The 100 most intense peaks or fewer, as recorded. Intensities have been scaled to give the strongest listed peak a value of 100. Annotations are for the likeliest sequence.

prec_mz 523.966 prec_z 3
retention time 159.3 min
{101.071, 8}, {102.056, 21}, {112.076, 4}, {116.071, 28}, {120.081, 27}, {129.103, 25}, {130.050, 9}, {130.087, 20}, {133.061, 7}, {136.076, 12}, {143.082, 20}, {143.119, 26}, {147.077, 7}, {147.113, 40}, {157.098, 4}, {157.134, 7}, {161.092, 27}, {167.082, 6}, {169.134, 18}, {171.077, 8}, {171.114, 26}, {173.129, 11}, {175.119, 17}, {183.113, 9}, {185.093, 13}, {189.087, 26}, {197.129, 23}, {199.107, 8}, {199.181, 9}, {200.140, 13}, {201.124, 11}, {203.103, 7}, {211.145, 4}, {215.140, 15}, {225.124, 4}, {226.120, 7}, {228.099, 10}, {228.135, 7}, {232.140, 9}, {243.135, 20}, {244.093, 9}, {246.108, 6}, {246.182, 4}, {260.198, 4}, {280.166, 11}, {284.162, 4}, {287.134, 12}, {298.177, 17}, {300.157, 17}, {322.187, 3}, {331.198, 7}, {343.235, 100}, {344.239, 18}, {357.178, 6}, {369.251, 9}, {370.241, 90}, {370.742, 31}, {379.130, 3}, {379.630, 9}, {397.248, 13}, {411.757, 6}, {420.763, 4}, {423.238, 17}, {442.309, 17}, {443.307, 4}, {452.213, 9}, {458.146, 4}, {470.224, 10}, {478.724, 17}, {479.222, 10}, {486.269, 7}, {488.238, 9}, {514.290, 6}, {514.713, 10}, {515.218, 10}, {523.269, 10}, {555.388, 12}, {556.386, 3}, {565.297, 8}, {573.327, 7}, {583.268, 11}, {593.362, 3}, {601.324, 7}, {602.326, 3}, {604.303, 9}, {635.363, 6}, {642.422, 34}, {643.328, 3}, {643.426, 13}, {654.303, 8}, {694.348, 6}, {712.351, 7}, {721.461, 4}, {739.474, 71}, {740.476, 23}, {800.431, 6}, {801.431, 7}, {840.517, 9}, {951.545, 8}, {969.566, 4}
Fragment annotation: y3 343.235 | y7^2 370.241 | y7 739.474 | y1 147.113 | y6 642.422 | y7^2+i 370.742 | a2 161.092 | int. GL-28 143.119 | int. GL 171.114 | b2 189.087 | y1-18 129.103 | int. VP 197.129 | y7+i 740.476 | immonium E 102.056 | y1-17 130.087 | int. LE 243.135 | int. VP-28 169.134 | y3+i 344.239 | y4 442.309 | int. PSL 298.177 | int. GLE 300.157 | int. LE-28 215.140 | y6+i 643.426 | int. PS 185.093 | int. PSLV 397.248 | y5 555.388 | int. SL 201.124 | int. SL-28 173.129 | int. PSL-18 280.166 | b5-18 470.224 | b3-18 228.099 | y8 840.517 | int. SL-18 183.113 | b5 488.238 | int. TP 199.107 | b2-18 171.077 | y9-18 951.545 | b7-18 712.351 | a6 573.327 | b6 601.324 | b3 246.108 | y8-18^2 411.757 | int. PS-18 167.082 | int. PS-28 157.098 | y8^2 420.763 | y7-18 721.461 | y2 246.182 | int. LE-18 225.124 | y9 969.566 | b6+i 602.326 | y5+i 556.386
Hits:
1. STGLELETPSLVPVK (99%)
PTMs: none
Theoretical neutral mass: 1568.8661 Da
Backbone bonds with an ion: 12 of 14
Protein: Serine/threonine-protein phosphatase 1 regulatory subunit 10 (PPP1R10, Q96QC0)
Position in protein: 210-224
Order not fixed by the main ion series: S1-T2, L4-E5

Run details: Sample organism: Homo sapiens. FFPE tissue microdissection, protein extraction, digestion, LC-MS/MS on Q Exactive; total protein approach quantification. Cleaved with trypsin. Fragment ions were generated by HCD.